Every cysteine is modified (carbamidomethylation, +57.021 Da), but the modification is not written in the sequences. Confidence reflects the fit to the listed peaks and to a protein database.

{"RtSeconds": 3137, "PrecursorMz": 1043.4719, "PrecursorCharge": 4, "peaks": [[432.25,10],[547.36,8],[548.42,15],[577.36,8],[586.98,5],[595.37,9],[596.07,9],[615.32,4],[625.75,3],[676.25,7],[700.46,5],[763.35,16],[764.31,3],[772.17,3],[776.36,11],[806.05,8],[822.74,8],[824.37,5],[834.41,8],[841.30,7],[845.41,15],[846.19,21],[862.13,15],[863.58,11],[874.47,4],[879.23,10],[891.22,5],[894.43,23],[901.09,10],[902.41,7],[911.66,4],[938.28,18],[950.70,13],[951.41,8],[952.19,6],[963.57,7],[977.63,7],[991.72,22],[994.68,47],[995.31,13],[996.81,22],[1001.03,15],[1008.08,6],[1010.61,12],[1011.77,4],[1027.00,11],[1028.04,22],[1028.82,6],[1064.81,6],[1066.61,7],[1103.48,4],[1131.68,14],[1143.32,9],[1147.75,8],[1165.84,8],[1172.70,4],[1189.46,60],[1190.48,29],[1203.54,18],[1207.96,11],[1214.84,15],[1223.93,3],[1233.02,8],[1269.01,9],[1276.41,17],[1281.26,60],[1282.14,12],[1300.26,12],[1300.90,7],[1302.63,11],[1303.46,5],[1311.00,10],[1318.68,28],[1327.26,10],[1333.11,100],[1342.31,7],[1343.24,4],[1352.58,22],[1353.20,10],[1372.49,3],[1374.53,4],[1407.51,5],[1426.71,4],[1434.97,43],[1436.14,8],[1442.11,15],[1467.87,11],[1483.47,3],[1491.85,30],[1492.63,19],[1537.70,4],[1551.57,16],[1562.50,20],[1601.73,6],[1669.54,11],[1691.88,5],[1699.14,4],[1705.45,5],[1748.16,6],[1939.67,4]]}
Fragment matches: 432.25: y4+, 547.36: y5+, 676.25: y6+, 763.35: y7+, 834.41: y8+, 963.57: y9+, 1189.46: y11+, 595.37: y11++, 1302.63: y12+, 1165.84: y20++, 1551.57: b15+, 1001.03: b19++, 1434.97: b26++, 1491.85: b27++, 1669.54: b30++, 1748.16: b32++, 1066.61: b21-H3PO4++, 1269.01: b24-H2O++, 1699.14: b32-H3PO4++, 1311.00: y23++ or y24-H3PO4++, 764.31: y7+ isotope, 1190.48: y11+ isotope, 1303.46: y12+ isotope
Candidate peptides:
  VAPPPPALT(ph)PDSQTVDSSCKTPEVS(ph)FLPEEASEDTGVR: 35%
  VAPPPPALT(ph)PDSQTVDSSCKT(ph)PEVSFLPEEASEDTGVR: 30%
  VAPPPPALT(ph)PDSQTVDS(ph)SCKTPEVSFLPEEASEDTGVR: 5%
  VAPPPPALT(ph)PDSQTVDSS(ph)CKTPEVSFLPEEASEDTGVR: 5%
The peaks do not settle the modification site.
Precursor neutral mass: 4169.858 Da

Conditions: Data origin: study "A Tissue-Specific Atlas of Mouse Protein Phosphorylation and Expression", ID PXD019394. The specimen is from Mus musculus. Recorded for this sample: run type: fraction series; material: testis; extract: phosphopeptides, SCX-IMAC enrichment; fraction: 3. Digestion of the proteins employed trypsin. Setup: LTQ Orbitrap, CID. Fragments were measured at unit resolution, so match them within 0.5 m/z.